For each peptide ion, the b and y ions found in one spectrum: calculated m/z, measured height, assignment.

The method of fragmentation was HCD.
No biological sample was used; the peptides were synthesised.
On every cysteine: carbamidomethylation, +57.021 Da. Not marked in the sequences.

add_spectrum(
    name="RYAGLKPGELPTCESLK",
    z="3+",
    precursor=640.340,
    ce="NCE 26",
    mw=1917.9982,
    masses=[147.113,260.197,345.208,347.229,391.209,393.735,417.705,422.245,448.230,474.247,486.767,543.309,561.314,591.835,615.805,636.302,642.359,679.853,689.409,722.374,737.350,786.462,786.896,830.412,834.403,843.484,881.956,886.954,947.487,972.526,1076.529,1085.610,1133.551,1230.604],
    heights=[0.14,0.05,0.01,0.10,0.04,0.15,0.13,0.05,0.04,0.04,0.17,0.61,0.49,0.03,0.90,0.04,0.06,0.06,0.88,0.03,0.05,0.01,0.10,0.17,1.00,0.01,0.04,0.13,0.14,0.02,0.05,0.05,0.11,0.18],
    ion=["y1","y2","b6^2","y3","b3","b7^2","y7^2","b8^2","b4","y8^2","b9^2","b10^2","b5","b11^2","y11^2","y5","b12^2","y12^2","b6","b13^2","y6","b7","b14^2","b15^2","y7","b8","y16^2","b16^2","y8","b9","y9","b10","y10","y11"]
)

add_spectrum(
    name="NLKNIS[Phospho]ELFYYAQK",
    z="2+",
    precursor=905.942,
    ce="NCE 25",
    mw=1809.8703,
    masses=[147.113,228.134,275.171,346.208,356.229,470.272,509.272,583.356,672.335,792.379,819.404,832.890,848.921,932.488,992.481,1061.530,1139.550,1228.529,1302.613,1341.613,1455.656,1465.676,1536.713],
    heights=[0.19,0.28,0.31,0.57,0.26,0.28,0.75,0.41,0.63,1.00,0.45,0.07,0.69,0.24,0.18,0.27,0.24,0.45,0.27,0.13,0.41,0.19,0.08],
    ion=["y1","b2","y2","y3","b3","b4","y4","b5","y5","y12^2","y6","b13^2","y13^2","y7","b8","y8","b9","y9","b10","y10","y11","b11","b12"]
)

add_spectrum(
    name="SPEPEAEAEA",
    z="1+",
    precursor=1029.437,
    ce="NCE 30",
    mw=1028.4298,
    masses=[185.092,314.135,540.230,611.267,716.310,740.310,811.347,940.389],
    heights=[0.22,0.45,0.36,0.43,1.00,0.43,0.33,0.18],
    ion=["b2","b3","b5","b6","y7","b7","b8","b9"]
)

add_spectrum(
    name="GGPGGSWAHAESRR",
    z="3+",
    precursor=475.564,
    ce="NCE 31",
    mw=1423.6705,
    masses=[115.050,175.119,209.630,212.103,269.124,378.199,413.718,506.757,550.273,578.784,607.295,618.332,655.821],
    heights=[0.02,0.04,0.02,0.03,0.02,0.02,0.03,0.06,0.07,0.29,1.00,0.01,0.16],
    ion=["b2","y1","y3^2","b3","b4","y6^2","y7^2","y8^2","y9^2","y10^2","y11^2","y5","y12^2"]
)

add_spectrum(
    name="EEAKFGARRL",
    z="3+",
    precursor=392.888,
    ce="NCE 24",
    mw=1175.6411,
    masses=[259.092,286.685,360.219,424.267,459.785,523.281,524.307],
    heights=[0.07,0.08,0.34,0.25,1.00,0.06,0.22],
    ion=["b2","y5^2","y6^2","y7^2","y8^2","b9^2","y9^2"]
)

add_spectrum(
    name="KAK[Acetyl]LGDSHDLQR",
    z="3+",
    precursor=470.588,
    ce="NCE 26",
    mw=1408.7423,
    masses=[175.119,200.139,303.178,334.677,370.245,378.193,416.262,435.707,440.238,464.218,483.329,497.751,520.760,531.289,540.350,554.293,605.812,618.323,641.331,655.377,668.347,742.409,755.379,870.406,927.428,1040.512],
    heights=[0.06,0.02,0.04,0.22,0.05,1.00,0.18,0.02,0.09,0.14,0.05,0.18,0.18,0.53,0.01,0.03,0.28,0.03,0.40,0.41,0.06,0.09,0.04,0.02,0.08,0.06],
    ion=["y1","b2","y2","y5^2","b3","y6^2","y3","y7^2","b8^2","y8^2","b4","b9^2","y9^2","y4","b5","b10^2","y10^2","b11^2","y11^2","b6","y5","b7","y6","y7","y8","y9"]
)

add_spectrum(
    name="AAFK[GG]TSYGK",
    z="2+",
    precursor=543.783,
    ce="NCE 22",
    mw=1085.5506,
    masses=[143.081,147.113,204.134,290.150,367.198,399.211,454.230,472.745,508.264,532.288,555.277,633.336,797.415,883.431,940.452,944.484],
    heights=[0.09,0.05,0.12,0.07,0.07,0.05,0.09,1.00,0.22,0.20,0.28,0.05,0.24,0.09,0.05,0.26],
    ion=["b2","y1","y2","b3","y3","y6^2","y4","y7^2","y8^2","b4","y5","b5","y6","b7","b8","y7"]
)

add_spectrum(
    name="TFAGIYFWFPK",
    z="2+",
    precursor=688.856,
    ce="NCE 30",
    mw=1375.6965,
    masses=[147.113,244.166,249.123,320.160,377.182,391.234,490.266,577.313,724.382,887.445,1000.529,1057.551,1128.588],
    heights=[0.11,0.59,0.93,0.21,0.22,0.40,0.07,0.17,0.24,0.70,0.10,0.52,1.00],
    ion=["y1","y2","b2","b3","b4","y3","b5","y4","y5","y6","y7","y8","y9"]
)

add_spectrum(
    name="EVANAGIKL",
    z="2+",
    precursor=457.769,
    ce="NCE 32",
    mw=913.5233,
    masses=[132.102,229.118,260.197,373.281,430.302,501.340,615.382,686.420],
    heights=[0.18,0.17,1.00,0.10,0.35,0.50,0.37,0.81],
    ion=["y1","b2","y2","y3","y4","y5","y6","y7"]
)

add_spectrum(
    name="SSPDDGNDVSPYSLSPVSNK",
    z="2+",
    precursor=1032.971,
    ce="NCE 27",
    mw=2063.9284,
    masses=[147.113,261.156,348.188,447.256,502.178,544.309,559.199,631.341,673.242,744.425,788.269,831.457,887.338,945.939,974.370,989.455,994.520,1091.573,1178.605,1234.486,1277.674,1321.518,1392.701,1434.602,1506.743,1521.634,1563.765,1678.792,1717.755],
    heights=[0.03,0.08,0.24,0.03,0.05,0.64,0.01,0.45,0.03,0.09,0.08,0.24,0.15,1.00,0.12,0.03,0.03,0.76,0.76,0.04,0.15,0.01,0.11,0.04,0.04,0.04,0.08,0.03,0.01],
    ion=["y1","y2","y3","y4","b5","y5","b6","y6","b7","y7","b8","y8","b9","y18^2","b10","y19^2","y9","y10","y11","b12","y12","b13","y13","b14","y14","b15","y15","y16","b17"]
)

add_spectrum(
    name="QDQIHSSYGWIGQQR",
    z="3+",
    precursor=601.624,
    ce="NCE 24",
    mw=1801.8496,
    masses=[175.119,244.093,301.174,303.178,394.214,422.725,431.236,480.215,488.258,504.257,508.725,601.765,622.294,658.307,659.818,716.360,780.389,787.421,837.903,844.442,959.422,1007.506,1016.443,1094.538,1181.570,1202.522],
    heights=[0.03,0.01,0.13,0.03,0.05,0.02,0.06,0.02,1.00,0.02,0.03,0.14,0.01,0.04,0.03,0.02,0.03,0.07,0.04,0.13,0.03,0.03,0.11,0.01,0.02,0.08],
    ion=["y1","b2","y5^2","y2","y6^2","y7^2","y3","b8^2","y4","y8^2","b9^2","b10^2","b5","b11^2","y11^2","y12^2","y13^2","y6","y14^2","y7","b8","y8","b9","y9","y10","b10"]
)